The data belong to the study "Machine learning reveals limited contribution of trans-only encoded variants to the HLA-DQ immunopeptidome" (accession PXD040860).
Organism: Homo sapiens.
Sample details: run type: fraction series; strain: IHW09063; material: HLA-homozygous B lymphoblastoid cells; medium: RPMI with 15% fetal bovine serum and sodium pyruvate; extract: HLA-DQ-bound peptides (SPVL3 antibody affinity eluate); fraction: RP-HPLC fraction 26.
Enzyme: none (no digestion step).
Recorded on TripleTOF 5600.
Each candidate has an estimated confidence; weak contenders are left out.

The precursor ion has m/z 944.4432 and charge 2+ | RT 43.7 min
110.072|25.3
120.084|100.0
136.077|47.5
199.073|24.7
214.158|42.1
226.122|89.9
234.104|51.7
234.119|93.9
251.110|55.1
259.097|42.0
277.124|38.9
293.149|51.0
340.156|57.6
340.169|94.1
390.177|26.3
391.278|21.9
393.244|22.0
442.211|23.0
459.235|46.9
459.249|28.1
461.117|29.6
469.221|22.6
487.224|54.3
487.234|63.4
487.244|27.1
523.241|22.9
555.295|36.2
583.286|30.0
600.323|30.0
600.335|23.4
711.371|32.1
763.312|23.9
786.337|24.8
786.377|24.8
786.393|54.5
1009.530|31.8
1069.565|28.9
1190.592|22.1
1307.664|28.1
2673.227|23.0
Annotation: 136.077 immonium Y, 214.158 a2, 234.104 y2, 1009.530 b9-H2O, 1190.592 b10
Proposed peptide: QIPQNFIADYFETSSQ - low
Precursor neutral mass: 1886.872 Da